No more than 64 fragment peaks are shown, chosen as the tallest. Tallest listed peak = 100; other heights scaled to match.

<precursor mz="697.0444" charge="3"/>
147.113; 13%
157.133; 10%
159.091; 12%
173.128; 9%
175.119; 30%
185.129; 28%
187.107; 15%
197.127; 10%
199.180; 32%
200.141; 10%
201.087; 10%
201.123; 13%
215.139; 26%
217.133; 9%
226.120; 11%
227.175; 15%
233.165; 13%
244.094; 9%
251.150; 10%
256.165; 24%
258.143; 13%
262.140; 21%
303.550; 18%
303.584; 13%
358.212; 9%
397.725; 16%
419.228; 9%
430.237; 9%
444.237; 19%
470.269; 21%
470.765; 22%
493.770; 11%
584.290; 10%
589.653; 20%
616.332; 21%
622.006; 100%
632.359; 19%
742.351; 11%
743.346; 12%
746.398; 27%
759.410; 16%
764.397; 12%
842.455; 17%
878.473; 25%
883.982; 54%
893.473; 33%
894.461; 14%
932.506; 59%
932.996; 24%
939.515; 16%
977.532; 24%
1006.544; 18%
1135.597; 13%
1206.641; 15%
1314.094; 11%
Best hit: LAAIGGEVTAAELFNSGIIDK
Match probability: 99%
Molecular formula: C93H153N23O31; Calculated monoisotopic mass: 2088.1103 Da; Error: +0.5 ppm; Share of listed intensity explained: 23%; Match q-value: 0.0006; Protein match: Epiplakin 1 (EPPK1, A0A3Q1LMV9); Protein positions: 1846-1866; Taxon: Bos taurus; Observed mass: 2088.111 Da; Stretches of unproven order: L1-A2, I4-A10, S16-I19
Interpreted peaks: {"y1": 147.113, "y2": 262.140, "y6": 632.359, "y7": 746.398, "y8": 893.473, "y9": 1006.544, "y10": 1135.597, "y11": 1206.641, "b2": 185.129, "b3": 256.165, "a2": 157.133, "internal GGE": 244.094, "internal SGI": 258.143}

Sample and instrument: The sample derives from Bos taurus. Experimental condition: strain: German Holstein; material: kidney cortex and medulla; medium: total mixed ration, 15% crude protein. The proteins were cleaved with trypsin. The data come from Q Exactive HF.